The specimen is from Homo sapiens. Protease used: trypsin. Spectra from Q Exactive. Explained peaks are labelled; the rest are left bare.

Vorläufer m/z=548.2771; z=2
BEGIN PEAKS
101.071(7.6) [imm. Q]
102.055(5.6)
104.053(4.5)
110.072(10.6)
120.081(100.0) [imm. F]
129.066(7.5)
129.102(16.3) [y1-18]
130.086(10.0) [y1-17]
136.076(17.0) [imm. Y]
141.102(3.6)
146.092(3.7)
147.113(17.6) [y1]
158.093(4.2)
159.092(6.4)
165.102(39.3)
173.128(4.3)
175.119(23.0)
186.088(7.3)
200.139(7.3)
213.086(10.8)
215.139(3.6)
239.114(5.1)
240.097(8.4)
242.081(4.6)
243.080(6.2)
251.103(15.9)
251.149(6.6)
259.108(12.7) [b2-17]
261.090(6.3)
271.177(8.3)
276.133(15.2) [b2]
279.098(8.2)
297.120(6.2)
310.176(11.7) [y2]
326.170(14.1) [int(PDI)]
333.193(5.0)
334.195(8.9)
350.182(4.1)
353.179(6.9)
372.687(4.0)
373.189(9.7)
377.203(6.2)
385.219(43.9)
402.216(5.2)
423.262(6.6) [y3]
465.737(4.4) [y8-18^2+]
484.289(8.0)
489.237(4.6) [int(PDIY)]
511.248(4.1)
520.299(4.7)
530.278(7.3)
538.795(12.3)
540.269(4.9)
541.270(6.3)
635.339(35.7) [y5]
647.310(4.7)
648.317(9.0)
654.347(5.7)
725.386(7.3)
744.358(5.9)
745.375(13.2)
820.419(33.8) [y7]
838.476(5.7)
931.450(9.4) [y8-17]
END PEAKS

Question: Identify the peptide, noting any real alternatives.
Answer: FQGQPDIYK, confident, 99%

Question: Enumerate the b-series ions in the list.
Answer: b2.

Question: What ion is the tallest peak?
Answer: The ion observed at m/z 120.081 is imm. F. It represents the immonium ion of phenylalanine.

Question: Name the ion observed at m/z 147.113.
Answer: m/z 147.113 = y1; the last residue (K), charge 1+.

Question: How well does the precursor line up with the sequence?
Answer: We calculate m/z 548.2771, so the error is 0.0 ppm.